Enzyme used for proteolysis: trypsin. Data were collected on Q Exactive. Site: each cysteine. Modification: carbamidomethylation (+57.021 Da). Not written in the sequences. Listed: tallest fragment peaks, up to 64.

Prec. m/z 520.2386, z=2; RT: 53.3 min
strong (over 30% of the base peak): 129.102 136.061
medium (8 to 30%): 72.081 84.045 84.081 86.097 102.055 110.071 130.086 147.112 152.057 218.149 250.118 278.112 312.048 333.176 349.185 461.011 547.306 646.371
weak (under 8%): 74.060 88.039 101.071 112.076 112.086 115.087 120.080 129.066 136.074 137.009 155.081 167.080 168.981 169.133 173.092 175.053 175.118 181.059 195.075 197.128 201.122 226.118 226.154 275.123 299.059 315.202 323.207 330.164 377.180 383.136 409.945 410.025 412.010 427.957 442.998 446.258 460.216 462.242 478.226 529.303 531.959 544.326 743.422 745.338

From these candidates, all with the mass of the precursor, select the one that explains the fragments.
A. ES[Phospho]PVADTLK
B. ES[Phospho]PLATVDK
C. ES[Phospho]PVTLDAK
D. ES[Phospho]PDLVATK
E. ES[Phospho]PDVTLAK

C, i.e. ES[Phospho]PVTLDAK. For the b and y ions, the match counts are 4 for A, 3 for B, 7 for C, 3 for D and 4 for E.

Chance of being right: 99%
Ions assigned:
72.08,imm(V)
74.06,imm(T)
84.05,imm(E-H2O)
84.08,imm(K-NH3)
86.10,imm(L/I)
88.04,imm(D)
102.06,a1
129.10,y1-H2O
130.09,y1-NH3
147.11,y1
201.12,y2-NH3
218.15,y2
330.16,internal TLD
333.18,y3
446.26,y4
547.31,y5
646.37,y6
743.42,y7